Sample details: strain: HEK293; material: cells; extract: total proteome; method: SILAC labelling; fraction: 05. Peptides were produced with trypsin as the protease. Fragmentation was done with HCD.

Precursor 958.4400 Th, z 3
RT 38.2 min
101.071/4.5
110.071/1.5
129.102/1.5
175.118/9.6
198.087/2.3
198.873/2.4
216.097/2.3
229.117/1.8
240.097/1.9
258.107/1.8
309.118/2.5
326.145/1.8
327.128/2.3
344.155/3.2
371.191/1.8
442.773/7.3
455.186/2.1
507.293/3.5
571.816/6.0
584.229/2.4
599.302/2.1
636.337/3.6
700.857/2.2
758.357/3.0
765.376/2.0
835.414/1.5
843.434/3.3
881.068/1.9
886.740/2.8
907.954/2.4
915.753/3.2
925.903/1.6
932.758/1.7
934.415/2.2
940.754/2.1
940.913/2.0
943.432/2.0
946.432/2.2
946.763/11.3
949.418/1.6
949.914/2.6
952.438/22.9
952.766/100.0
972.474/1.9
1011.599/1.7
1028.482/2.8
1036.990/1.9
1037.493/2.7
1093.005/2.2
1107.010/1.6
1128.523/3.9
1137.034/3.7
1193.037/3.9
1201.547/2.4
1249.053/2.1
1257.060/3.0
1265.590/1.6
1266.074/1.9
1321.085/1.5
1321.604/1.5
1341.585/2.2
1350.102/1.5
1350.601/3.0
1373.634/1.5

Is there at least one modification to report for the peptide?
Modifications to report: none.

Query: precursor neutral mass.
Take the m/z, subtract 1.00728, multiply what remains by 3, and you get 2872.298 Da.

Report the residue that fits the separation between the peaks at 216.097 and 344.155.
Observed 128.058, residue mass 128.059, matched to glutamine (Q).

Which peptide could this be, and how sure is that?
QSQQEAEEEEREEEEEAQIIQRR [secure, 99%]

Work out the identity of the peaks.
y1 175.118; y7^2 442.773; y8^2 507.293; y9^2 571.816; y10^2 636.337; y11^2 700.857; y12^2 765.376; y13^2 843.434; y14^2 907.954; y15^2 972.474; y16^2 1036.990; y18^2 1137.034; y19^2 1201.547; y20^2 1265.590; y21^3 886.740; y22^3 915.753; b2 216.097; b3 344.155; b22^2 1350.102; y16-NH3^2 1028.482; y17-NH3^2 1093.005; y18-NH3^2 1128.523; y19-NH3^2 1193.037; y20-NH3^2 1257.060; y21-NH3^2 1321.085; b2-H2O 198.087; b3-H2O 326.145; b3-NH3 327.128; b4-NH3 455.186; b5-NH3 584.229; b22-NH3^2 1341.585; a1 101.071; parent-H2O^3 952.438; parent-NH3^3 952.766; internal-QE-H2O 240.097; internal-QE 258.107; y16^2 M+1 1037.493; b22^2 M+1 1350.601